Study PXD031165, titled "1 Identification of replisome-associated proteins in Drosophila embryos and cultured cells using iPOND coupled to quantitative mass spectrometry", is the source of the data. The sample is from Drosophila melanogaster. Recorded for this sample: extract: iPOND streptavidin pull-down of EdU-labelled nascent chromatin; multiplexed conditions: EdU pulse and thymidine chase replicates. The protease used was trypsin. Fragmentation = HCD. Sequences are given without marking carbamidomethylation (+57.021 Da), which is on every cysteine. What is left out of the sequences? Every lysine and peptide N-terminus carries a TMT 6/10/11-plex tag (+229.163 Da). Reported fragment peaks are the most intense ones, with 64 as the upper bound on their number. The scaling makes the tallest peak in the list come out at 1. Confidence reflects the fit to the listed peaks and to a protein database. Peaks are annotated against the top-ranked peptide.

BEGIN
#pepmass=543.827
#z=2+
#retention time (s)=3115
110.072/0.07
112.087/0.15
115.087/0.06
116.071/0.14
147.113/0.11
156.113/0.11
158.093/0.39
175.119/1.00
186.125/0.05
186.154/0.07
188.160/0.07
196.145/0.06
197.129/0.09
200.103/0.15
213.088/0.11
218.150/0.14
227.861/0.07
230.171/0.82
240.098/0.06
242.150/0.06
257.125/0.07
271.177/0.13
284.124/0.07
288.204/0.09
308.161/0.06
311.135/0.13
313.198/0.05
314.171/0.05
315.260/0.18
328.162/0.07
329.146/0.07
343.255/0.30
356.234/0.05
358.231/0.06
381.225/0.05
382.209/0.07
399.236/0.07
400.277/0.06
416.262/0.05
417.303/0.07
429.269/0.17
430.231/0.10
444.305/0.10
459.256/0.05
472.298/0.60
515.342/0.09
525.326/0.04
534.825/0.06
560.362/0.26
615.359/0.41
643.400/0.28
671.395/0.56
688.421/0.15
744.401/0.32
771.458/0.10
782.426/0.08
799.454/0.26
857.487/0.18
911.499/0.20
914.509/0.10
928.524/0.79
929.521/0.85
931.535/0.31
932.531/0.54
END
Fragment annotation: 112.087 = R-17 immonium, 158.093 = y1-17, 175.119 = y1, 230.171 = cleaved tag, 271.177 = y2-17, 288.204 = y2, 311.135 = int. EAQ-18, 315.260 = a1, 328.162 = int. AQQ, 329.146 = int. EAQ, 343.255 = b1, 399.236 = y3-17, 416.262 = y3, 444.305 = a2, 472.298 = b2, 515.342 = a3, 525.326 = b3-18, 534.825 = precursor-18^2+, 615.359 = y5, 643.400 = a4, 671.395 = b4, 744.401 = y6, 771.458 = a5, 782.426 = b5-17, 799.454 = b5
Sequence: LEAQQLR
Confidence in the match: 95%
Formula: C44[13C]4H84N13[15N]O14; Monoisotopic mass: 1085.6396 Da; Bond coverage: 5 of 6; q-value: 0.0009; Order not shown by the fragments: A3-Q4